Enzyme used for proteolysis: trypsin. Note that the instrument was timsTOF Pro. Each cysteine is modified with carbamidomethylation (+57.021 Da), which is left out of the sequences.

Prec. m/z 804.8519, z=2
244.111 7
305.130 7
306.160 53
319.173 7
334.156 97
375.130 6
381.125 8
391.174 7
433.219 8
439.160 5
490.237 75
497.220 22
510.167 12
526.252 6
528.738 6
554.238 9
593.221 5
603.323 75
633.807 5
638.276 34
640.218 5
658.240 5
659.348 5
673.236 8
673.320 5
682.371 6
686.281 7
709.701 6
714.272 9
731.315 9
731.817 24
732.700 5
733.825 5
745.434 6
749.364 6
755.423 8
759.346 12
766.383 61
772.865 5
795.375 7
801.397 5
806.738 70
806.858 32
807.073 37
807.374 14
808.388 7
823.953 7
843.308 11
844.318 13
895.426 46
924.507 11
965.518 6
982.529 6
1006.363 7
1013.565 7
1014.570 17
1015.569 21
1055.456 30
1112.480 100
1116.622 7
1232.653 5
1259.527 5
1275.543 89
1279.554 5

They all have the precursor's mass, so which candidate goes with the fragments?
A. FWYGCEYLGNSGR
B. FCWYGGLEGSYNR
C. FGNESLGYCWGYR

Option: A; peptide: FWYGCEYLGNSGR.

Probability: 99%
Annotation: y10+ 1112.480, b2+ 334.156, y11+ 1275.543, y5+ 490.237, y6+ 603.323, y7+ 766.383, a2+ 306.160, y8+ 895.426, y11++ 638.276, y9+ 1055.456, b3+ 497.220, YGCE internal 510.167, b6+ 843.308, b5+ 714.272, y12++ 731.315, b4+ 554.238, YGC internal 381.125, y4+ 433.219, y3+ 319.173, a5+ 686.281, y7-NH3+ 749.364